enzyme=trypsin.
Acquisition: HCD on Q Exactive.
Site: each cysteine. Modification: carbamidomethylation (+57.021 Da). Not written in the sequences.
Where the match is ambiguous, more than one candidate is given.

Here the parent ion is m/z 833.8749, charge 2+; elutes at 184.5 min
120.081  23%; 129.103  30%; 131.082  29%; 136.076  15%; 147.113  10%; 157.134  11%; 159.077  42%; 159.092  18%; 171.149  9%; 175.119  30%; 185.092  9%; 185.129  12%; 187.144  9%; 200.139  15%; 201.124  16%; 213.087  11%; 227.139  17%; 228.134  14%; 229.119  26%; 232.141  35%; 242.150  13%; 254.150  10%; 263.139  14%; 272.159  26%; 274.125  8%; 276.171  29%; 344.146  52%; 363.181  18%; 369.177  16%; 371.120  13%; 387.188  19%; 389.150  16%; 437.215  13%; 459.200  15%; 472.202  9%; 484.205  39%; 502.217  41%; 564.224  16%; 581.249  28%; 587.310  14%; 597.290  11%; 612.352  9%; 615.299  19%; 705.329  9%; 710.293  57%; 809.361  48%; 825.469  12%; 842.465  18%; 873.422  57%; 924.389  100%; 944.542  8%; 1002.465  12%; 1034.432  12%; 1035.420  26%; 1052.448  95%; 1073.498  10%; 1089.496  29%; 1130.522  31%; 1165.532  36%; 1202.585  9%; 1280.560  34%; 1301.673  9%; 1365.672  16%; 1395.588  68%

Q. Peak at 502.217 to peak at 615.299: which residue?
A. The observed gap, 113.082, agrees with the residue mass of leucine or isoleucine (L/I), 113.084.

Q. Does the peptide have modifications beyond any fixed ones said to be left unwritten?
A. Yes, this peptide carries dioxidation on W11.

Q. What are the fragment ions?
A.
| m/z | ion |
|---|---|
| 131.082 | a_2 |
| 157.134 | internal AI-CO |
| 159.077 | b_2 |
| 159.092 | imm W |
| 175.119 | y_1 |
| 185.129 | internal AI |
| 201.124 | internal ID-CO |
| 229.119 | internal ID |
| 232.141 | y_2 |
| 242.150 | internal LQ |
| 254.150 | b_3-H2O |
| 272.159 | b_3 |
| 344.146 | internal IDD |
| 363.181 | y_3 |
| 369.177 | b_4-H2O |
| 387.188 | b_4 |
| 472.202 | internal DDLQ |
| 484.205 | b_5-H2O |
| 502.217 | b_5 |
| 564.224 | y_4-NH3 |
| 581.249 | y_4 |
| 597.290 | b_6-H2O |
| 615.299 | b_6 |
| 710.293 | y_5 |
| 809.361 | y_6 |
| 924.389 | y_7 |
| 1034.432 | y_8-H2O |
| 1035.420 | y_8-NH3 |
| 1052.448 | y_8 |
| 1165.532 | y_9 |
| 1280.560 | y_10 |
| 1395.588 | y_11 |

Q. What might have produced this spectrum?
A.
1) SAIDDLQDVEW[Dioxidation]MGR [probable, 90%]

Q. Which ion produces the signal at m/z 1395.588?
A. For m/z 1395.588, the assignment is y_11: the last 11 residues (DDLQDVEWMGR), charge 1+.

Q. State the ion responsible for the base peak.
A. m/z 924.389 is y_7: the last 7 residues (DVEWMGR), charge 1+.

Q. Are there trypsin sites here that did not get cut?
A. Zero.